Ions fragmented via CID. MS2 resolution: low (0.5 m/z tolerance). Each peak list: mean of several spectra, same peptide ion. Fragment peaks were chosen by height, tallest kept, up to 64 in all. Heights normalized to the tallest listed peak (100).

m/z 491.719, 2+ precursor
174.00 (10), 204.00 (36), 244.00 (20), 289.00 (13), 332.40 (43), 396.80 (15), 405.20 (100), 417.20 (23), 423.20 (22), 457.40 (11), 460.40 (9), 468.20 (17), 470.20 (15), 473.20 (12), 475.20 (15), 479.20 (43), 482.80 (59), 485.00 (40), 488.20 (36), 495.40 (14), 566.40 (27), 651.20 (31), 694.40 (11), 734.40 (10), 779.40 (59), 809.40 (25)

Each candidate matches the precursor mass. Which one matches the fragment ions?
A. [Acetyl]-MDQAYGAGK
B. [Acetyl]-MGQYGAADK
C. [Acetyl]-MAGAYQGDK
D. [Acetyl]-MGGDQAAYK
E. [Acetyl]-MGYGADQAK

(A)
Per candidate, the matched b and y ions number 13 for A, 3 for B, 3 for C, 3 for D and 3 for E.

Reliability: high, 99%
What each peak is: 204.00: y2, 332.40: y4, 495.40: y5, 566.40: y6, 694.40: y7, 809.40: y8, 405.20: y8^2, 174.00: b1, 289.00: b2, 417.20: b3, 488.20: b4, 651.20: b5, 779.40: b7, 470.20: b4-H2O, 482.80: precursor-H2O^2